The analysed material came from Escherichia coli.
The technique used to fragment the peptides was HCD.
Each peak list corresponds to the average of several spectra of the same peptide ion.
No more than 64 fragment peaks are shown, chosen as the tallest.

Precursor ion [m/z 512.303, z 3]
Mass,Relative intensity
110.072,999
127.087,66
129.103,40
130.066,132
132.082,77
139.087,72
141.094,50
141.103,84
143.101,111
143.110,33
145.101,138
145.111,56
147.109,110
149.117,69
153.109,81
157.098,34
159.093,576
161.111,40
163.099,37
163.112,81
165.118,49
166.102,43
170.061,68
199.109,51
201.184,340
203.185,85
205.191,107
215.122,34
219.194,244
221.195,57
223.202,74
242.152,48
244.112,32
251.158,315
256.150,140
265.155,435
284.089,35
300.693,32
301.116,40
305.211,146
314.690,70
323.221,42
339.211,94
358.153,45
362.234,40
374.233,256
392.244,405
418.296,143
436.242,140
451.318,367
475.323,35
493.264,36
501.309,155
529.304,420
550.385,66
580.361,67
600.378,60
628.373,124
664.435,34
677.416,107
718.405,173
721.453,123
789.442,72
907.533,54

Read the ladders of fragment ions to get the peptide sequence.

The precursor at m/z 512.303 with charge 3+ has a neutral mass of 1533.887 Da.

y ions read from the C-terminal end; the starting point is water plus a proton (19.018):
y1 451.318: +432.300 = K(+304.21)
y2 550.385: +99.067 = V
y3 664.435: +114.050 = N
y4 721.453: +57.018 = G
y5 907.533: +186.080 = W
From the last y ion up to MH+: 627.36 = a gap that could be H + W, after taking off the terminal +304.21

b fragments, read from the N-terminus, starting with one proton (1.007):
b1 392.244: +391.237 = S with the terminal +304.21
b2 529.304: +137.060 = H
b3 628.373: +99.069 = V

Match: [+304.2054]-SHVWGNVK[+304.2054], calculated mass 1533.888 Da.

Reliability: 99%
Peak assignments:
y1	451.318
y2	550.385
y3	664.435
y4	721.453
y5	907.533
b1	392.244
b2	529.304
b2²⁺	265.155
b3	628.373
b3²⁺	314.690
b5²⁺	436.242
b6²⁺	493.264
b2-H2O²⁺	256.150
a2	501.309
a3	600.378
int. WG	244.112
int. WGN	358.153
imm H	110.072
imm W	159.093
whole tag	305.211